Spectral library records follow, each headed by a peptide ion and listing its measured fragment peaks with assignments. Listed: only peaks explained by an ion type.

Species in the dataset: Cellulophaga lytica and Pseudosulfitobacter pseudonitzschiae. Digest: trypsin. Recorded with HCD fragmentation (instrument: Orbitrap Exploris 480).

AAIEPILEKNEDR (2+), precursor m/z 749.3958
[
• peak 175.119 I=391 [y1]
• peak 256.166 I=229 [b3]
• peak 557.299 I=678 [y9++]
• peak 612.813 I=211 [y10-H2O++]
• peak 621.819 I=130 [y10++]
• peak 678.357 I=121 [y11++]
• peak 705.367 I=186 [y12-NH3++]
• peak 790.373 I=139 [y6]
• peak 903.448 I=200 [y7]
• peak 1113.593 I=999 [y9]
• peak 1242.631 I=204 [y10]
]
Confidence: probable, 90%

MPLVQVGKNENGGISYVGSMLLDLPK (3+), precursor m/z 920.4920
[
• peak 104.053 I=163 [Imm-M]
• peak 129.102 I=450 [y1-H2O]
• peak 136.076 I=169 [Imm-Y]
• peak 147.113 I=119 [y1]
• peak 183.150 I=125 [PL-CO internal]
• peak 211.145 I=233 [PL internal]
• peak 229.098 I=161 [b2]
• peak 244.166 I=465 [y2]
• peak 310.213 I=156 [PLV internal]
• peak 342.183 I=530 [b3]
• peak 357.250 I=182 [y3]
• peak 413.259 I=143 [a4]
• peak 438.271 I=114 [PLVQ internal]
• peak 441.254 I=320 [b4]
• peak 472.278 I=188 [y4]
• peak 569.314 I=275 [b5]
• peak 585.361 I=110 [y5]
• peak 654.321 I=150 [b13-NH3++]
• peak 668.381 I=265 [b6]
• peak 754.385 I=122 [b15-NH3++]
• peak 762.900 I=136 [b15++]
• peak 829.479 I=133 [y7]
• peak 916.516 I=196 [y8]
• peak 966.004 I=140 [b19++]
• peak 973.544 I=999 [y9]
• peak 1072.604 I=479 [y10]
• peak 1079.541 I=178 [b10-NH3]
• peak 1096.576 I=194 [b10]
• peak 1151.596 I=137 [y22-NH3++]
• peak 1160.110 I=129 [y22++]
• peak 1209.624 I=215 [y23++]
• peak 1235.670 I=250 [y11]
• peak 1322.706 I=538 [y12]
]
Confidence: secure, 99%

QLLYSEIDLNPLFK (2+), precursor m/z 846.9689
[
• peak 101.071 I=130 [a1]
• peak 120.081 I=945 [Imm-F]
• peak 136.076 I=547 [Imm-Y]
• peak 147.113 I=186 [y1]
• peak 214.155 I=792 [a2]
• peak 224.138 I=194 [b2-H2O]
• peak 225.123 I=91 [b2-NH3]
• peak 242.150 I=708 [b2]
• peak 294.183 I=229 [y2]
• peak 337.223 I=182 [b3-H2O]
• peak 338.208 I=196 [b3-NH3]
• peak 355.234 I=645 [b3]
• peak 501.270 I=193 [b4-NH3]
• peak 504.319 I=929 [y4]
• peak 618.360 I=250 [y5]
• peak 731.442 I=307 [y6]
• peak 829.443 I=122 [b7-H2O]
• peak 837.960 I=592 [parent-H2O++]
• peak 944.475 I=95 [b8-H2O]
• peak 959.559 I=517 [y8]
• peak 1088.598 I=525 [y9]
• peak 1171.605 I=160 [b10-H2O]
• peak 1175.631 I=999 [y10]
• peak 1338.696 I=828 [y11]
• peak 1451.783 I=482 [y12]
]
Confidence: secure, 99%

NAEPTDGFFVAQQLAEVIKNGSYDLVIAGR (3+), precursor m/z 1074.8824
[
• peak 102.055 I=220 [Imm-E]
• peak 158.092 I=224 [a2]
• peak 169.061 I=151 [b2-NH3]
• peak 171.113 I=67 [VA internal]
• peak 175.119 I=57 [y1]
• peak 186.087 I=616 [b2]
• peak 199.108 I=71 [PT internal]
• peak 214.156 I=95 [QL-CO internal]
• peak 242.151 I=72 [QL internal]
• peak 297.121 I=52 [b3-H2O]
• peak 298.103 I=121 [b3-NH3]
• peak 303.178 I=88 [y3]
• peak 314.135 I=145 [PTD internal]
• peak 315.130 I=654 [b3]
• peak 371.154 I=58 [PTDG internal]
• peak 416.261 I=98 [y4]
• peak 518.225 I=100 [PTDGF internal]
• peak 628.414 I=162 [y6]
• peak 646.852 I=91 [y12++]
• peak 665.294 I=93 [PTDGFF internal]
• peak 743.441 I=51 [y7]
• peak 852.963 I=64 [y16++]
• peak 970.182 I=457 [y27+++]
• peak 973.531 I=99 [y18++]
• peak 1029.062 I=52 [y19-NH3++]
• peak 1037.568 I=135 [y19++]
• peak 1050.552 I=176 [y10]
• peak 1068.872 I=51 [parent-H2O+++]
• peak 1073.094 I=487 [y20++]
• peak 1122.626 I=323 [y21++]
• peak 1164.603 I=254 [y11]
• peak 1196.158 I=457 [y22++]
• peak 1269.693 I=141 [y23++]
• peak 1292.697 I=200 [y12]
• peak 1298.208 I=246 [y24++]
• peak 1355.719 I=169 [y25++]
• peak 1405.773 I=138 [y13]
• peak 1406.247 I=128 [y26++]
• peak 1406.756 I=271 [y26++ 13C]
• peak 1446.262 I=156 [y27-NH3++]
• peak 1454.771 I=999 [y27++]
• peak 1504.845 I=68 [y14]
• peak 1704.926 I=63 [y16]
]
Confidence: probable, 90%

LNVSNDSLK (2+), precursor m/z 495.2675
[
• peak 129.102 I=319 [y1-H2O]
• peak 130.086 I=84 [y1-NH3]
• peak 147.113 I=162 [y1]
• peak 186.124 I=287 [NV-CO internal]
• peak 200.139 I=110 [a2]
• peak 211.107 I=194 [b2-NH3]
• peak 214.119 I=120 [NV internal]
• peak 228.135 I=659 [b2]
• peak 260.196 I=68 [y2]
• peak 310.175 I=56 [b3-NH3]
• peak 317.109 I=55 [SND internal]
• peak 327.204 I=45 [b3]
• peak 347.230 I=135 [y3]
• peak 397.209 I=53 [b4-NH3]
• peak 404.143 I=53 [SNDS internal]
• peak 462.254 I=66 [y4]
• peak 486.759 I=45 [parent-NH3++]
• peak 576.298 I=261 [y5]
• peak 663.332 I=999 [y6]
• peak 744.387 I=45 [y7-H2O]
• peak 762.398 I=971 [y7]
• peak 859.418 I=250 [y8-NH3]
• peak 876.443 I=563 [y8]
]
Confidence: secure, 99%